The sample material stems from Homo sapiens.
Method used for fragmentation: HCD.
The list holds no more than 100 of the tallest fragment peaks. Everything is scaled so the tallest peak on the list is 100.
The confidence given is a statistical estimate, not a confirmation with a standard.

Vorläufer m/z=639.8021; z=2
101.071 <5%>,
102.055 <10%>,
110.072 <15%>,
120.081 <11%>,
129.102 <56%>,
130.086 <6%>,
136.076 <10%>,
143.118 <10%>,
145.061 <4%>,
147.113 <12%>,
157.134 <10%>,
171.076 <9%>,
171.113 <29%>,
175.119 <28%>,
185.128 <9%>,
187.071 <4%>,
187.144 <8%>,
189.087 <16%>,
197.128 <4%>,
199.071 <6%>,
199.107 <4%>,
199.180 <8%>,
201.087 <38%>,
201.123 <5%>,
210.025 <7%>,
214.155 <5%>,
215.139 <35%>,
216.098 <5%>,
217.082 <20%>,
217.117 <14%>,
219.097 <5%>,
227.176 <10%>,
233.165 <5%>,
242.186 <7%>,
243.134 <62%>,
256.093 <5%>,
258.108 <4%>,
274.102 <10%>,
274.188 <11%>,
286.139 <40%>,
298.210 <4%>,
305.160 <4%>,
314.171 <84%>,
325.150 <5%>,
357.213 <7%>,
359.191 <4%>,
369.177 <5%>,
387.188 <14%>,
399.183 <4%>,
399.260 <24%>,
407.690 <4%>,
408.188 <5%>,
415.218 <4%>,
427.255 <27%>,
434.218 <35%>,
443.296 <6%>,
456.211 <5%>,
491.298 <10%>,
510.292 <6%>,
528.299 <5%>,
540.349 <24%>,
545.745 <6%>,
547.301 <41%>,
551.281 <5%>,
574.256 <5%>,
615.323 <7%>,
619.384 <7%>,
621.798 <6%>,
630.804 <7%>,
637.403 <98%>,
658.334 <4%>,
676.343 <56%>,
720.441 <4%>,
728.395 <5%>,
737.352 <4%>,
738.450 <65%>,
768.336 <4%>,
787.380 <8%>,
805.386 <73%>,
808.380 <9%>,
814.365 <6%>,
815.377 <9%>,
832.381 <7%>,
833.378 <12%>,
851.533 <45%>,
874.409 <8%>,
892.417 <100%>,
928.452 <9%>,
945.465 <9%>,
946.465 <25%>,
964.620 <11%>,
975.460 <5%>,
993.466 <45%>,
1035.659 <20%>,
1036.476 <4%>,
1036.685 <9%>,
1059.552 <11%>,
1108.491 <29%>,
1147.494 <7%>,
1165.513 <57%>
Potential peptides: {"LGN(deam)TSEELC(cam)VR": "almost certain"}
Modifications: deamidation on N3 and carbamidomethylation on C9
Chemical formula: C51H87N15O21S
Intensity explained: 38%
Cleavages seen: 10 of 10
From protein: Lysosomal alpha-glucosidase (GAA, P10253)
Location: 650-660
Organism: Homo sapiens
Observed mass: 1277.590 Da
Order taken from the database: none
Identified fragments: imm(E) = 102.055, a2 = 143.118, b2 = 171.113, y1 = 175.119, int(GN(deam)T-H2O) = 256.093, int(GN(deam)T) = 274.102, y2 = 274.188, b3 = 286.139, a4 = 359.191, b4-H2O = 369.177, b4 = 387.188, y3 = 434.218, b5-H2O = 456.211, y9-H2O^2 = 545.745, y4 = 547.301, y10-H2O^2 = 574.256, y5-H2O = 658.334, y5 = 676.343, y6-H2O = 787.380, y6 = 805.386, y7-H2O = 874.409, y7 = 892.417, y8-H2O = 975.460, y8 = 993.466, y9 = 1108.491, y10-H2O = 1147.494, y10 = 1165.513